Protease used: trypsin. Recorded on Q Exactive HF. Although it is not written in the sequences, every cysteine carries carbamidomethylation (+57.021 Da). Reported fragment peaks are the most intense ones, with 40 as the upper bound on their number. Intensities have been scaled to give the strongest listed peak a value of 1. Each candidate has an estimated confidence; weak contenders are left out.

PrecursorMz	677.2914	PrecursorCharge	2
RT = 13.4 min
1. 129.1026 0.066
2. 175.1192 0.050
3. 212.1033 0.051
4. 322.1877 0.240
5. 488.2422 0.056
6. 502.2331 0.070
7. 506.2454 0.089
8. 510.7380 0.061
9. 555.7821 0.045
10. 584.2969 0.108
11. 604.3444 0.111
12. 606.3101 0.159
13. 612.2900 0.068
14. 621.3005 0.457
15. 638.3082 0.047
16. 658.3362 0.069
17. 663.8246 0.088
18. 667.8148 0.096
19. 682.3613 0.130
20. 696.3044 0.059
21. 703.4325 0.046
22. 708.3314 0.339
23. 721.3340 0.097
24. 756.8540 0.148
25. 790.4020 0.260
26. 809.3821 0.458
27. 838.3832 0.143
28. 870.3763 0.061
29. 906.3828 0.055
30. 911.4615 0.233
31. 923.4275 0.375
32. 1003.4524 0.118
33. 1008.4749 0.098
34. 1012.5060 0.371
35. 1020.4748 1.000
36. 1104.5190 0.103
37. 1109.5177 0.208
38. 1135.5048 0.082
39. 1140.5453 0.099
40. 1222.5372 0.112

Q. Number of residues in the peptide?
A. It contains 12 residues.

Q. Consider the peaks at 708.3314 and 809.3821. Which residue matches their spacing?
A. The spacing of 101.0507 matches threonine (T), whose residue mass is 101.0477.

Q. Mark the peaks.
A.
m/z 175.1192: y1
m/z 322.1877: y2
m/z 621.3005: y5
m/z 708.3314: y6
m/z 809.3821: y7
m/z 923.4275: y8
m/z 1020.4748: y9
m/z 510.7380: y9(2+)
m/z 1135.5048: y10
m/z 1222.5372: y11
m/z 1003.4524: y9-17
m/z 502.2331: y9-17(2+)
m/z 212.1033: internal-PN

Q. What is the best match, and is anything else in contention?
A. MSDPNTSPSDFR
Match confidence: 0.99

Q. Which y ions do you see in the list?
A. y1, y2, y5, y6, y7, y8, y9, y10 and y11.